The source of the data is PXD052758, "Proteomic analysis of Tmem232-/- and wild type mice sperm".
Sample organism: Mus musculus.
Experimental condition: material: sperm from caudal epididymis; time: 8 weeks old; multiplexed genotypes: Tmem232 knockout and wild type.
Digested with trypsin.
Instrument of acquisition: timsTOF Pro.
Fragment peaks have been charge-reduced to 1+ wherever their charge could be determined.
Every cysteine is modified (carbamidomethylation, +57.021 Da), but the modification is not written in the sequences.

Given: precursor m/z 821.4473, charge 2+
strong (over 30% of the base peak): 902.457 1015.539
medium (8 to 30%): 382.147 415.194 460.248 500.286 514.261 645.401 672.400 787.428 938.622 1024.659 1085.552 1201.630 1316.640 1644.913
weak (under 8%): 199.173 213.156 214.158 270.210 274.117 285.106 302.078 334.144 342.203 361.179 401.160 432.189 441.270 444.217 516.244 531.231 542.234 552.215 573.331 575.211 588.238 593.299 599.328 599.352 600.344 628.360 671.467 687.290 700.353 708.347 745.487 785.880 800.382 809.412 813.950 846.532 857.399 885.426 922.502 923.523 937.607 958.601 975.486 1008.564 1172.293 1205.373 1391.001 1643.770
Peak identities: 361.179 (y3) | 460.248 (y4) | 573.331 (y5) | 672.400 (y6) | 787.428 (y7) | 902.457 (y8) | 1015.539 (y9) | 1201.630 (y10) | 1316.640 (y11) | 213.156 (b2) | 441.270 (b4) | 885.426 (y8-NH3) | 342.203 (internal-LID) | 415.194 (internal-IDW)
Sequences that fit:
* VLIDWIN[+0.9840]DVLVGER	high
Formula: C75H120N18O23
Precursor mass error: +1.6 ppm
Matched intensity: 50%
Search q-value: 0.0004
Species: Mus musculus
Residues whose order the peaks leave open: V1-L2, G12-R14